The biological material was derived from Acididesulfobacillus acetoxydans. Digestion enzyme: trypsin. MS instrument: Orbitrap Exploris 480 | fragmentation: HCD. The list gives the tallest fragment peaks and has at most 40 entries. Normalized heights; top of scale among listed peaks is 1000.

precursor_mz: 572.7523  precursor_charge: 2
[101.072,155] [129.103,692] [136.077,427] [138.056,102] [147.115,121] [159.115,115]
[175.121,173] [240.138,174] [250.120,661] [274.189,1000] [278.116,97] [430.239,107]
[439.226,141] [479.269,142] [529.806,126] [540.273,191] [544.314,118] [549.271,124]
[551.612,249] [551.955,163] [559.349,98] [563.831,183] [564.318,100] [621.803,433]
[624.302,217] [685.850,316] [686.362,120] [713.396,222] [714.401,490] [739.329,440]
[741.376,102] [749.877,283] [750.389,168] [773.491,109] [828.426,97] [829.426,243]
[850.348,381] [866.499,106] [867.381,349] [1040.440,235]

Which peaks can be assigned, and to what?
147.12 y1 +K | 439.23 y3 +YE | 624.30 y5 +GQ | 739.33 y6 +D | 867.38 y7 +Q | 278.12 b2 +NY | 129.10 y1-H2O | 549.27 y4-H2O | 850.35 y7-NH3 | 250.12 a2 | 101.07 immonium Q | 136.08 immonium Y

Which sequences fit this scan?
NYQDGQYEK
Match confidence: 99%

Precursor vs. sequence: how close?
The error is +5.9 ppm relative to the theoretical m/z of 572.7489.